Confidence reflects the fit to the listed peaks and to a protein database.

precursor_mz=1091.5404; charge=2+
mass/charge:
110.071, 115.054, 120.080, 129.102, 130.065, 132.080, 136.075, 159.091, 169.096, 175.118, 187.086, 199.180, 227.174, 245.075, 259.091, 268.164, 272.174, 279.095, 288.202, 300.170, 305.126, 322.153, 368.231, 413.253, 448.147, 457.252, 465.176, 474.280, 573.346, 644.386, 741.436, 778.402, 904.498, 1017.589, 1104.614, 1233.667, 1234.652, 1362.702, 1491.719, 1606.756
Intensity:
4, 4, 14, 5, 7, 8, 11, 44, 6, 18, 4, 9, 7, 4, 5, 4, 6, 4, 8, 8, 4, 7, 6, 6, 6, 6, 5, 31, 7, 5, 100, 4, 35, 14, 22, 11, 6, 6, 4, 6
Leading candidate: ILWYDEEESLYPAVWLR (almost certain)
Elemental formula: C105H148N22O29; Calculated mass: 2181.0783 Da; Mass error: -5.5 ppm; Bond coverage: 14 of 16; Protein match: Gamma-butyrobetaine dioxygenase (BBOX1, O75936); Location: 19-35; Protein's organism: Homo sapiens; Neutral mass: 2181.066 Da; Order not fixed by the main ion series: D5-E6
Peak labels:
136.08 → imm(Y)
159.09 → imm(W)
169.10 → PA internal
175.12 → y1
199.18 → a2
227.17 → b2
245.08 → DE internal
259.09 → EE internal
268.16 → PAV internal
272.17 → LW-CO internal
279.10 → YD internal
288.20 → y2
300.17 → LW internal
413.25 → b3
457.25 → y3-NH3
465.18 → WYD internal
474.28 → y3
573.35 → y4
644.39 → y5
741.44 → y6
904.50 → y7
1017.59 → y8
1104.61 → y9
1233.67 → y10
1362.70 → y11
1606.76 → y13

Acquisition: Material from Homo sapiens was analysed. Fragmentation by HCD.